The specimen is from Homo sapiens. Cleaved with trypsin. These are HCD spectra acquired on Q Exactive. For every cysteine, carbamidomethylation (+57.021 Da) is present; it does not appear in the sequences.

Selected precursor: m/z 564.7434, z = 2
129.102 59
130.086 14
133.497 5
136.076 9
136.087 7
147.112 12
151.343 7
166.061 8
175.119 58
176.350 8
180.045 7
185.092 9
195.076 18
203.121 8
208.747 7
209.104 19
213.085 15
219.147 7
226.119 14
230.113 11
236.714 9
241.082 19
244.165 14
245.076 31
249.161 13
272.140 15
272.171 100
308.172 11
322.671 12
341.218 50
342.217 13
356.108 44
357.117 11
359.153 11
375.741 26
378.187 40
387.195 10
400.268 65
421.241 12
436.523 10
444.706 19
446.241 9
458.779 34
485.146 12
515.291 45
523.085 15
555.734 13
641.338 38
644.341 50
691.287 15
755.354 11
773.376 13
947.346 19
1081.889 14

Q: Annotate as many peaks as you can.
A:
175.119 y1 +R
272.171 y2 +P
400.268 y3 +K
515.291 y4 +D
644.341 y5 +E
322.671 y5++
773.376 y6 +E
387.195 y6++
444.706 y7++ +D
241.082 b2 +(-17.03)-QE
356.108 b3 +D
485.146 b4 +E
378.187 y6-H2O++
213.085 a2
555.734 precursor-H2O++
245.076 int ED

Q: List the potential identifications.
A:
1. (-17.03)-QEDEEDKPR (confidence 0.99)

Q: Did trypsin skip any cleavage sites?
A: Zero.